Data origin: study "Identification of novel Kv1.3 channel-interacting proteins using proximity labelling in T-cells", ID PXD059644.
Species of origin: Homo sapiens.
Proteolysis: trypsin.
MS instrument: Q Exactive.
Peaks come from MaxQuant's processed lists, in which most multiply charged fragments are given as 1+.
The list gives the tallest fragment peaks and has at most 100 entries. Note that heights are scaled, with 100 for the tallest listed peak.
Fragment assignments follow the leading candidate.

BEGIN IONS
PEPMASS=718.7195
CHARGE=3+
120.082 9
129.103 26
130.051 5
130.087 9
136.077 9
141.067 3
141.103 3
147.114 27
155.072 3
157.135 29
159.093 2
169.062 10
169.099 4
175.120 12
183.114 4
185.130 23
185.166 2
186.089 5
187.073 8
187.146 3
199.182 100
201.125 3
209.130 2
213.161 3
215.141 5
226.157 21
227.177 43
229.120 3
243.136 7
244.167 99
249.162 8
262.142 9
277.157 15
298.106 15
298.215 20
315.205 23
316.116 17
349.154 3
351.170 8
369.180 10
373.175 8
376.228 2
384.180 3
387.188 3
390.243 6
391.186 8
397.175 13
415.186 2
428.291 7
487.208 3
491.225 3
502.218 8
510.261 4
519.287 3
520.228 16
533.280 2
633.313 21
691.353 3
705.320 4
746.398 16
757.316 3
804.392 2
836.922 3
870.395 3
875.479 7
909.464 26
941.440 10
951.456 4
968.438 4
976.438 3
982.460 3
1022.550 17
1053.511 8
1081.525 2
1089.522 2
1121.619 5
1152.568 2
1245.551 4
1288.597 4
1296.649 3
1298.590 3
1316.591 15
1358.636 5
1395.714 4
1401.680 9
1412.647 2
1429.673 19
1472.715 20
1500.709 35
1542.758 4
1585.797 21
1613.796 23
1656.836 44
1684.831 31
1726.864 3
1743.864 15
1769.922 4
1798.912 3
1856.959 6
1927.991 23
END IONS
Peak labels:
147.114  y1 +K
836.922  y12++
1856.959  y14 +AL
1927.991  y15 +A
227.177  b2 +LL
298.215  b3 +A
129.103  y1-H2O
130.087  y1-NH3
199.182  a2
136.077  imm. Y
159.093  imm. W
Candidates, best first: {"LLAALERRHWLNSYM[Oxidation]HK": 0.90}
Precursor mass error: +2.3 ppm
Intensity explained: 23%
Bond coverage: 4 of 16
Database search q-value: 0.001
Protein match: Tuberoinfundibular peptide of 39 residues (PTH2, Q96A98)
Protein positions: 77-93
Taxon: Homo sapiens